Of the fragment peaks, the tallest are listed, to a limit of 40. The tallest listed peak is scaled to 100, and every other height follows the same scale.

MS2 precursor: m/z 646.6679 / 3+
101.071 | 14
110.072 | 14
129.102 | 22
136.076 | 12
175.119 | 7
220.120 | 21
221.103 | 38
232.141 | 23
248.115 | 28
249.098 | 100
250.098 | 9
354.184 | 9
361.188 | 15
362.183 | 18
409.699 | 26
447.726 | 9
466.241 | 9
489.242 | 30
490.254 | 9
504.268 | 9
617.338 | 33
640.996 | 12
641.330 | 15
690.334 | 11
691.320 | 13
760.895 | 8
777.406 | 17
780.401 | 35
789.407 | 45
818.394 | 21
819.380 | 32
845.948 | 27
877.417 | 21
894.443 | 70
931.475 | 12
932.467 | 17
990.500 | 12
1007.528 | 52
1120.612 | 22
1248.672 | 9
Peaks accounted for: none
Leading candidate: unknown
Measured neutral mass: 1936.982 Da

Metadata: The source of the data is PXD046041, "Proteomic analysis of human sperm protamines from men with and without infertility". Material from Homo sapiens was analysed. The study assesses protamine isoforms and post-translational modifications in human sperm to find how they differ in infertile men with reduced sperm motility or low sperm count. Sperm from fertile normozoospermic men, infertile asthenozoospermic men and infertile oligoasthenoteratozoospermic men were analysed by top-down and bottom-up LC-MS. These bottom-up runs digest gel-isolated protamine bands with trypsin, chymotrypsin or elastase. Conditions of this sample: material: sperm; extract: acid-extracted protamines, gel bands of protamine 1 and 2. For digestion, trypsin was used. Instrument of acquisition: Orbitrap Fusion Lumos.